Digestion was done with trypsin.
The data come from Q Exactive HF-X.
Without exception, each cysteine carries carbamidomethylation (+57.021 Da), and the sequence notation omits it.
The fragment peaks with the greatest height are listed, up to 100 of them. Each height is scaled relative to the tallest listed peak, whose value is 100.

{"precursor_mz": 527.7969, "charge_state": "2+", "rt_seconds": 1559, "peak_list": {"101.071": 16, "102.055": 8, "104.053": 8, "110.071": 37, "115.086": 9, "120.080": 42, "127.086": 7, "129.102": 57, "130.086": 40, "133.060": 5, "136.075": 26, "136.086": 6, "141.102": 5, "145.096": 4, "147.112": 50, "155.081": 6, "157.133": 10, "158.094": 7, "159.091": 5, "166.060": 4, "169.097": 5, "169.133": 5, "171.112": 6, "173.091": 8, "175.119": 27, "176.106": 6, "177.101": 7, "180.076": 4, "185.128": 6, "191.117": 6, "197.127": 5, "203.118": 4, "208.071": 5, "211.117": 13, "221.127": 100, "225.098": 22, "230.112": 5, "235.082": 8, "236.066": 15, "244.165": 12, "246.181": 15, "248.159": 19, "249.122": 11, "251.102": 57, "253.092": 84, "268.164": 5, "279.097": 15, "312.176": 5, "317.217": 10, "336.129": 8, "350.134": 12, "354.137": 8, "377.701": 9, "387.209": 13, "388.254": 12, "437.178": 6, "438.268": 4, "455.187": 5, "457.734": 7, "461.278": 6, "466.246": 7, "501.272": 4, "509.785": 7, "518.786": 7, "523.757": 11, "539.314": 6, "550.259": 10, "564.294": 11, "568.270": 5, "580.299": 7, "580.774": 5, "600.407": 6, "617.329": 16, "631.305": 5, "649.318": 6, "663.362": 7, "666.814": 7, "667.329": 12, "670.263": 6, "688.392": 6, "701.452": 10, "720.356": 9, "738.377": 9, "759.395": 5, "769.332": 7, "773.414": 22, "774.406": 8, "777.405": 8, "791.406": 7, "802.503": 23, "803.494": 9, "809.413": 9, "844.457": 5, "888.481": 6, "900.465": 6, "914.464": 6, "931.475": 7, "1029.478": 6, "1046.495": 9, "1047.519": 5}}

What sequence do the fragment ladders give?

The precursor ion at m/z 527.7969 carries charge 2+, so its neutral mass is 1053.579 Da.

The y series goes from the C-terminus, and its starting value is water plus a proton (19.018):
y1 147.112: +128.094 = K
y2 246.181: +99.069 = V
y3 317.217: +71.036 = A
y4 388.254: +71.037 = A
y6 600.407: +212.153 = a gap that could be L/I + V
y7 701.452: +101.045 = T
y8 802.503: +101.051 = T
Gap between the last y ion and the whole peptide (MH+): 252.08 = a gap that could be D + H

Series: b; read from: N-terminus; start: a proton (1.007):
b2 253.092: +252.085 = a gap that could be D + H
b3 354.137: +101.045 = T
b4 455.187: +101.050 = T
b5 568.270: +113.083 = L/I
b7 738.377: +170.107 = a gap that could be A + V, or G + L/I
b8 809.413: +71.036 = A
Spacing between the final b ion and MH+ minus water: 227.16 = a gap that could be K + V

The complement of y 388.254 lies 99.07 from b 568.270: V

What the steps support is [252.085]TTLVAAVK; they leave the rest open. L = Leu or Ile.

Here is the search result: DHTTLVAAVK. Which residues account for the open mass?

- DH: calculated 252.086, observed 252.085
Total: 1053.582 Da calculated, 1053.579 Da from the precursor.

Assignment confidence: confident
Labelled peaks:
y1 147.11
y2 246.18
y3 317.22
y4 388.25
y5++ 244.17
y6 600.41
y7 701.45
y8 802.50
b2 253.09
b3 354.14
b4 455.19
b5 568.27
b7 738.38
b8 809.41
y1-H2O 129.10
y1-NH3 130.09
y9-H2O++ 461.28
b2-H2O 235.08
b3-H2O 336.13
b4-H2O 437.18
b5-H2O 550.26
b8-H2O 791.41
a2 225.10
precursor-H2O++ 518.79
imm. H 110.07